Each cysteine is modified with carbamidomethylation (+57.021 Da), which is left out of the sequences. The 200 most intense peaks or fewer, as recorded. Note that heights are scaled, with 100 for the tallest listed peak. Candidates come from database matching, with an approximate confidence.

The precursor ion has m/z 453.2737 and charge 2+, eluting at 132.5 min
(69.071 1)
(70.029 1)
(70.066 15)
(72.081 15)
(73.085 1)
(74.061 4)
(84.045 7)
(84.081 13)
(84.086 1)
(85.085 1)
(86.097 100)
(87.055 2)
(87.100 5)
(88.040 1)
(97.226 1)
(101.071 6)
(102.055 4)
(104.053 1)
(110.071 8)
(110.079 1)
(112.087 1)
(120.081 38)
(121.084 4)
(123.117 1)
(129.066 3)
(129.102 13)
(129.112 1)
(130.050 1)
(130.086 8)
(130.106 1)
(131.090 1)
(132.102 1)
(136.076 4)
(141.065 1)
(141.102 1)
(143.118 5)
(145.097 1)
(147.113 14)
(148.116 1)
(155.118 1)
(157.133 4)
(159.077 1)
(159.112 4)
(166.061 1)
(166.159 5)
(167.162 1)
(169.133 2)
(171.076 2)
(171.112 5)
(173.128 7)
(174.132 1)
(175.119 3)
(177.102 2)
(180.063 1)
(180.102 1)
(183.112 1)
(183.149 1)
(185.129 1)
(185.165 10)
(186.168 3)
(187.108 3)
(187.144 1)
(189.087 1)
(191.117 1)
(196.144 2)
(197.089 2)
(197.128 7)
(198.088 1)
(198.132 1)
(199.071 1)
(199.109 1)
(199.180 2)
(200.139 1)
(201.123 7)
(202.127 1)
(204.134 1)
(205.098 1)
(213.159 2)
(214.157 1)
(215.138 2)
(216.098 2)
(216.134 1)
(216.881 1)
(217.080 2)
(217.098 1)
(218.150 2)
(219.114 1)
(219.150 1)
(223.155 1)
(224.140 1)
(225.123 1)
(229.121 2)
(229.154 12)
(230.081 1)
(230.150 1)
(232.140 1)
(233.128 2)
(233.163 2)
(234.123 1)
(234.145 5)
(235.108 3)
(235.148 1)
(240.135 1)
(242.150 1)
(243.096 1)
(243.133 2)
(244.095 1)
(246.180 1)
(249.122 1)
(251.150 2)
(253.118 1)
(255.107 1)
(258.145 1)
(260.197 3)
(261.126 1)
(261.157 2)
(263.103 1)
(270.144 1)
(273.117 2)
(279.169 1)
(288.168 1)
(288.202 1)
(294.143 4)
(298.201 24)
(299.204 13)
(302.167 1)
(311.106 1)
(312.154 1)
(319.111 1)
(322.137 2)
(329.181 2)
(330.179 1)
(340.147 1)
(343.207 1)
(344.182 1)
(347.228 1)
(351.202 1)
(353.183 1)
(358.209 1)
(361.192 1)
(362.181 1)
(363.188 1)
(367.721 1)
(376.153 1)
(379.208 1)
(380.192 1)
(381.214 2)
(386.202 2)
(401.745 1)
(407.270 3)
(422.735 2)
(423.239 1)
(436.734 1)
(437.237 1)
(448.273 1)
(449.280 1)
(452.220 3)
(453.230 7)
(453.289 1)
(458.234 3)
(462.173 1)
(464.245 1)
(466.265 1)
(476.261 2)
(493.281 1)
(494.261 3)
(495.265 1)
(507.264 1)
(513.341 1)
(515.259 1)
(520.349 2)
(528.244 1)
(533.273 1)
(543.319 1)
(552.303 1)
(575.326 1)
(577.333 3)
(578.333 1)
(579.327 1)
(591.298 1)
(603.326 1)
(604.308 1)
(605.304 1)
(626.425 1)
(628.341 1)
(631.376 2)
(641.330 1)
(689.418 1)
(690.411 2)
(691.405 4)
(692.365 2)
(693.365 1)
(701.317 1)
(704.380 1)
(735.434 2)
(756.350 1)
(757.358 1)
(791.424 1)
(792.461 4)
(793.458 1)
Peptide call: LGSQLFIK
Conf.: possible, 45%
Other contenders: LGSQIFIK [possible, 45%]
I/L variants: identical fragment masses.
Neutral mass: 904.533 Da
Annotation for the leading candidate:
86.097  L/I immonium
120.081  F immonium
147.113  y1
129.102  y1-H2O
84.081  K-NH3 immonium
130.086  y1-NH3
84.045  Q-NH3 immonium
101.071  Q immonium
87.100  L/I immonium isotope
171.112  b2
143.118  a2
792.461  y7
121.084  F immonium isotope
260.197  y2
386.202  b4
735.434  y6
520.349  y4
631.376  y5-NH3
329.181  internal SQL
273.117  internal GSQ
793.458  y7 isotope
85.085  K-NH3 immonium isotope
258.145  b3
148.116  y1 isotope
230.150  a3
131.090  y1-NH3 isotope
255.107  internal GSQ-H2O
240.135  b3-H2O
358.209  a4
628.341  b6-H2O

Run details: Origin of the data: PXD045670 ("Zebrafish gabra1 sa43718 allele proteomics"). The sample is from Danio rerio. Experimental condition: material: whole brain homogenate. For digestion, trypsin was used. The instrument used was Q Exactive.